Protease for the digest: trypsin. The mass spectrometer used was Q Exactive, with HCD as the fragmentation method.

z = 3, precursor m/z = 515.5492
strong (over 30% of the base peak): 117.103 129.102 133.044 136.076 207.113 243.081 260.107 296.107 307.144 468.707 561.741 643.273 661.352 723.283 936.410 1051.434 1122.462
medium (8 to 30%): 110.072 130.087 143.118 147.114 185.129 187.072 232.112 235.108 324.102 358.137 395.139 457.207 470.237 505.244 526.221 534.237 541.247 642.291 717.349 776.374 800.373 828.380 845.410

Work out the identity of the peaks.
- y1+ +K, 147.114
- y2+ +C(cam), 307.144
- y4+ +PT, 505.244
- y5+ +R, 661.352
- y6+ +D, 776.374
- y7+ +C(cam), 936.410
- y7++, 468.707
- y8+ +D, 1051.434
- y8++, 526.221
- y9+ +A, 1122.462
- y9++, 561.741
- y10++ +Y, 643.273
- y11++ +C(cam), 723.283
- b2+ +VC(cam), 260.107
- y1-H2O+, 129.102
- y1-NH3+, 130.087
- a2+, 232.112
- int. AD, 187.072
- int. YA-CO, 207.113
- int. YA, 235.108
- int. C(cam)Y-CO, 296.107
- int. C(cam)Y, 324.102
- int. C(cam)YA, 395.139
- int. DRPT, 470.237
- Imm-C(cam), 133.044
- Imm-Y, 136.076

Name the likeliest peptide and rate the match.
{"VC(cam)YADC(cam)DRPTC(cam)K": 0.99}

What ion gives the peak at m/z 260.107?
For m/z 260.107, the assignment is b2+: the first 2 residues (VC), charge 1+.

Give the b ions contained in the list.
b2.